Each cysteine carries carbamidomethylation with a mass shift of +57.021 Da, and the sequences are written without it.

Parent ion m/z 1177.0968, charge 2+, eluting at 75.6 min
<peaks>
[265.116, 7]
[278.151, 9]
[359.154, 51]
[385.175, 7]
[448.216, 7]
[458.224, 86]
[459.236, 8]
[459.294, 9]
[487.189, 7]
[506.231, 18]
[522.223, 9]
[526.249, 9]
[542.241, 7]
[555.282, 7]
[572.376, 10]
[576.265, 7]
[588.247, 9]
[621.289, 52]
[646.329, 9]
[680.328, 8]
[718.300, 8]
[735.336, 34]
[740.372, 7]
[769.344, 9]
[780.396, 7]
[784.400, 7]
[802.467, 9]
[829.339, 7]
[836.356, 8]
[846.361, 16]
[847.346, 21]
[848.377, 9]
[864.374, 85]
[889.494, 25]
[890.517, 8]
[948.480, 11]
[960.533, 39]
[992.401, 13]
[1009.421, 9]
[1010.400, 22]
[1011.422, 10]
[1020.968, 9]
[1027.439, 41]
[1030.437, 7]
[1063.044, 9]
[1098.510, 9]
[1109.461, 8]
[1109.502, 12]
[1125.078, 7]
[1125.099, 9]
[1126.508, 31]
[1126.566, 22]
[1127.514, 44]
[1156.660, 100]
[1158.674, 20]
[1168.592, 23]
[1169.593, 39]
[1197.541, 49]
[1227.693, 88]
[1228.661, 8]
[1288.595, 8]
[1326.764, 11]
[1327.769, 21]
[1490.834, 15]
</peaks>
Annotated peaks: [(459.294, "y4"), (572.376, "y5 +L"), (802.467, "y7 +ET"), (889.494, "y8 +S"), (960.533, "y9 +A"), (1156.660, "y11 +PV"), (1227.693, "y12 +A"), (1326.764, "y13 +V"), (948.480, "y17^2"), (1126.566, "y20^2 +QEV"), (359.154, "b3 +TQE"), (458.224, "b4 +V"), (621.289, "b5 +Y"), (735.336, "b6 +N"), (864.374, "b7 +E"), (1027.439, "b8 +Y"), (1126.508, "b9 +V"), (1197.541, "b10 +A"), (718.300, "b6-NH3"), (846.361, "b7-H2O"), (847.346, "b7-NH3"), (1009.421, "b8-H2O"), (1010.400, "b8-NH3"), (1109.461, "b9-NH3"), (1098.510, "a9"), (1168.592, "p-NH3^2"), (1127.514, "b9+i")]
Top hit: TQEVYNEYVAPVASETLNVVK (confident)
Modifications: none
Formula: C105H165N25O36
Calculated mass: 2352.1849 Da
Precursor mass error: -2.5 ppm
Intensity explained: 71%
Cleavages seen: 14 of 20
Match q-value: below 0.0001
Protein match: Uncharacterized protein (EDS130_LOCUS14756, A0A815Q4G6)

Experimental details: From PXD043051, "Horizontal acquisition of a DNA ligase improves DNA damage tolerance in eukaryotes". The biological source of the sample is Adineta vaga. Sample conditions: material: whole animal soluble protein extract. The peptides come from proteins digested with trypsin. The experiment used timsTOF Pro as its mass spectrometer.